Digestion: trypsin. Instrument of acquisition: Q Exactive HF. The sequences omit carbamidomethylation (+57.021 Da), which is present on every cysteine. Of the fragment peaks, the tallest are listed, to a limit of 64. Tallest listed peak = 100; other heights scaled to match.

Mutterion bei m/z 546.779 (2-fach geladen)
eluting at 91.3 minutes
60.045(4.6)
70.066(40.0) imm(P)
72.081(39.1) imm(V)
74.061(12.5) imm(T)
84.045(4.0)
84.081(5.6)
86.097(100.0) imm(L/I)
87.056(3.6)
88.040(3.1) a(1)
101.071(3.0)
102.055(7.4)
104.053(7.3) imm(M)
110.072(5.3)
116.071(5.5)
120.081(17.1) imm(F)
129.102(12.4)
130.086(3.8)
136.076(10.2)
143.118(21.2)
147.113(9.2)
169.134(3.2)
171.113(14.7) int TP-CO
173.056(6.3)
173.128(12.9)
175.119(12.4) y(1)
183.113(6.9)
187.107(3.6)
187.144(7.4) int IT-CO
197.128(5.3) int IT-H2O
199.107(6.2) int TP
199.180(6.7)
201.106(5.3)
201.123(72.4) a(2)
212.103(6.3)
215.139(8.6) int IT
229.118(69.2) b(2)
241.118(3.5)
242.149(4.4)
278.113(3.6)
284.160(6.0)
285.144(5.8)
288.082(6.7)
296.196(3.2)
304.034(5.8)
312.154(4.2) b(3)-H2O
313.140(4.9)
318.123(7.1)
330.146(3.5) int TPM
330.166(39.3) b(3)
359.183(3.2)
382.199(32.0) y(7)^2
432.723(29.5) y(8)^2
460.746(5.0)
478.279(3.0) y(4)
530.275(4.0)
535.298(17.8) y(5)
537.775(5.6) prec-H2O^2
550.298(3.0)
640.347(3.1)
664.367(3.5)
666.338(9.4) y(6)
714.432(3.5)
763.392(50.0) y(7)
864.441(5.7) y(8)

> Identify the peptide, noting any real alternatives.
DITPMGGFVR
Certainty: 99%

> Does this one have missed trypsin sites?
No, none.

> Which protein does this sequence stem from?
Large subunit ribosomal protein L3 (CNAG_01884, J9VXE8), residues 305 to 314.